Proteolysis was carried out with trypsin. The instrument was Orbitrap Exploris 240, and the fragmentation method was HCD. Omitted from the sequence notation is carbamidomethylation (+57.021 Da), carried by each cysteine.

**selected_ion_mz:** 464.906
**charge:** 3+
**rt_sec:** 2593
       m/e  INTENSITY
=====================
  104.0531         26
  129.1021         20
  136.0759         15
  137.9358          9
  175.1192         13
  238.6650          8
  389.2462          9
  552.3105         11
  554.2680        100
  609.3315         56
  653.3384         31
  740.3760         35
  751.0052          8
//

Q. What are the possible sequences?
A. RGPQDVMGYITR, probability 99%

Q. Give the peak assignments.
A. 175.1192 = y(1); 389.2462 = y(3); 552.3105 = y(4); 609.3315 = y(5); 740.3760 = y(6); 554.2680 = b(5); 653.3384 = b(6); 104.0531 = M immonium; 136.0759 = Y immonium

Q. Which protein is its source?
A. Viral coat protein P2 N-terminal domain-containing protein (EAY07_15855, A0AAW4ARE3, Vibrio anguillarum), residues 132 to 143 (other genes whose proteins hold it: 1).